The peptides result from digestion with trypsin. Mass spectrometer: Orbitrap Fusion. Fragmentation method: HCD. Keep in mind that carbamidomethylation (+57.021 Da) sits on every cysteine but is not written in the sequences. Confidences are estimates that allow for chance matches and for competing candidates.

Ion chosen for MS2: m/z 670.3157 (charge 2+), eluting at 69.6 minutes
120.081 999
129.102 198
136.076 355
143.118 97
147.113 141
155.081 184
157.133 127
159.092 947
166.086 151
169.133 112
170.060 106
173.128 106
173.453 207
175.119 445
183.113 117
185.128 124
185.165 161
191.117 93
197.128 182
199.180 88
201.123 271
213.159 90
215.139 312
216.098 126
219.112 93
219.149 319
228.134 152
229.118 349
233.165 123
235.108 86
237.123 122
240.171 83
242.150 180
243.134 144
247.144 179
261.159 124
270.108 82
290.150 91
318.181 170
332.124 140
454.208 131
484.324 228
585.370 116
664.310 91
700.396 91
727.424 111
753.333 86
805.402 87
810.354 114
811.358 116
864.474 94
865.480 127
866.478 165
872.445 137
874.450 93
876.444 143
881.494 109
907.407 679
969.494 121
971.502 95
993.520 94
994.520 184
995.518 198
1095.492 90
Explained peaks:
- Imm-F, 120.081
- Imm-W, 159.092
- y1, 175.119
- a2, 219.149
- b2, 247.144
- y8(2+), 454.208
- y6, 753.333
- y7, 810.354
- y7 M+1, 811.358
- y8, 907.407
Suggested sequence: FVWPGFGENMR - 99%
Molecular formula: C63H86N16O15S
Theoretical neutral mass: 1338.6179 Da
Error: -0.8 ppm
Bond coverage: 5 of 10
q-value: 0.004
Precursor neutral mass: 1338.617 Da
Order not shown by the fragments: F1-V2, F6-M10